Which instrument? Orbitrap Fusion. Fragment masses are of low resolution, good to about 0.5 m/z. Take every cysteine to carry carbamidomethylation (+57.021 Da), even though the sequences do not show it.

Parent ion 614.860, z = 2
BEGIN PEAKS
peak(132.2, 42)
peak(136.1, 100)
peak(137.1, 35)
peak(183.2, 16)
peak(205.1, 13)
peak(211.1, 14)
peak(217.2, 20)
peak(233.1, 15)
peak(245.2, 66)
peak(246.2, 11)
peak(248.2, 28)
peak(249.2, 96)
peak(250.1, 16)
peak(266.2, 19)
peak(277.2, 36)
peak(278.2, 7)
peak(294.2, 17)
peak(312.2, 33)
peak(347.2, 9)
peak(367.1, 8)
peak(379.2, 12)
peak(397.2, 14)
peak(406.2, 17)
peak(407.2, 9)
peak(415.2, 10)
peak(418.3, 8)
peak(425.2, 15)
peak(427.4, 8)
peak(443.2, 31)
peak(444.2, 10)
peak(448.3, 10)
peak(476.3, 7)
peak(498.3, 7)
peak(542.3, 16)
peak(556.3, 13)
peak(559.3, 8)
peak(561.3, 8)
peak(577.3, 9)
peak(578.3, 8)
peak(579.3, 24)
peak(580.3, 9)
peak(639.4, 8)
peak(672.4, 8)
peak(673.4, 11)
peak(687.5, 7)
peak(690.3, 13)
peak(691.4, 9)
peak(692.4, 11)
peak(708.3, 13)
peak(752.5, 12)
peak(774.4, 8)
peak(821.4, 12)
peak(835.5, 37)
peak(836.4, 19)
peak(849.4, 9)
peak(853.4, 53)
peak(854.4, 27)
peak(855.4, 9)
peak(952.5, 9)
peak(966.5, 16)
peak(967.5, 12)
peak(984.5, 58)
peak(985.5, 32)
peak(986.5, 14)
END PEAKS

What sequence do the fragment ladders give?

The precursor m/z of 614.860 at charge 2+ translates to a neutral mass of 1227.705 Da.

Starting from water plus a proton (19.018), the y series reads from the C-terminus:
y1 132.2: +113.2 = L/I
y2 245.2: +113.0 = L/I
y? 687.5: +442.3 = an unread stretch
y? 952.5: +265.0 = a gap that may be H + K/Q (this step gives no order)
From the final y ion to the whole peptide (MH+): 276.2 = a gap that may be E + F, or E + M(+15.99), or L/I + Y (this step gives no order)

For the b series, read from the N-terminus and start from a proton (1.007):
b2 277.2: +276.2 = a gap that may be E + F, or E + M(+15.99), or L/I + Y (this step gives no order)
b3 406.2: +129.0 = E
b? 542.3: +136.1 = an unread stretch
b? 639.4: +97.1 = P
b? 752.5: +113.1 = L/I
b? 853.4: +100.9 = T
b? 984.5: +131.1 = M
Delta mass, final b ion to full peptide (MH+ minus water): 226.2 = a gap that may be E + P, or L/I + L/I (this step gives no order)

What the steps support is [276.2]E[136.1]PLTMLL; they leave the rest open. Any L could be I.

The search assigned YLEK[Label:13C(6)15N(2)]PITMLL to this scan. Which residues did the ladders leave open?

276.2 Da is YL, whose residues add up to 276.147.
136.1 Da is K[Label:13C(6)15N(2)], whose residues add up to 136.109.
Total: 1227.703 Da calculated, 1227.705 Da from the precursor.

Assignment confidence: 0.99
Ions assigned: y1 (132.2); y2 (245.2); y6 (687.5); y8 (952.5); b2 (277.2); b3 (406.2); b4 (542.3); b5 (639.4); b6 (752.5); b7 (853.4); b7++ (427.4); b8 (984.5); b7-H2O (835.5); b8-H2O (966.5); a2 (249.2); b7 13C (854.4); b8 13C (985.5)